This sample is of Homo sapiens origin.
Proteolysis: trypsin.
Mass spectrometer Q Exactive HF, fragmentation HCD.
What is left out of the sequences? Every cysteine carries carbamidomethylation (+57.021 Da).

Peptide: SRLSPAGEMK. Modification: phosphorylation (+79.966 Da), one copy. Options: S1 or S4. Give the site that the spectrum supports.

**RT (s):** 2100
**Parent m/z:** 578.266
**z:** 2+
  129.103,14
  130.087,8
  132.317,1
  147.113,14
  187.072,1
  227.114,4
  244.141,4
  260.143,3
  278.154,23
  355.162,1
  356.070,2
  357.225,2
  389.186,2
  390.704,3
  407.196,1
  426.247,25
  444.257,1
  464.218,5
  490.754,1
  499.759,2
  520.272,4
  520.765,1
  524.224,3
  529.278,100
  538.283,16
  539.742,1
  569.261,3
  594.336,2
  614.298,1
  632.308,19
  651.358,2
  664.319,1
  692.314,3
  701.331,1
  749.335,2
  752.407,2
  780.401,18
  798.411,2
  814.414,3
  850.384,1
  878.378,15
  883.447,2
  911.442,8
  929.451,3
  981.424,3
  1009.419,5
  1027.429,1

Modification at S4 explains b2 at 244.141 and b3 at 357.225; modification at S1 does not. The modification is assigned to S4: SRLS[+79.9663]PAGEMK.

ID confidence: 99%
Ions assigned: precursor-98^2 at 529.278 | b4-98 at 426.247 | y2 at 278.154 | y6 at 632.308 | b8-98 at 780.401 | b8 at 878.378 | y1 at 147.113 | y1-18 at 129.103 | y1-17 at 130.087 | b9-98 at 911.442 | b9 at 1009.419 | y4 at 464.218 | b2 at 244.141 | b2-17 at 227.114 | b8-98^2 at 390.704 | b4 at 524.224 | y2-18 at 260.143 | b6 at 692.314 | a9 at 981.424 | y8-98 at 814.414 | precursor-18^2 at 569.261 | b3 at 357.225 | b7 at 749.335 | b6-98 at 594.336 | b7-98 at 651.358 | y3-18 at 389.186 | y7-98 at 701.331 | a8 at 850.384 | internal PAGE at 355.162 | y6-18 at 614.298 | internal GE at 187.072 | a6 at 664.319 | y3 at 407.196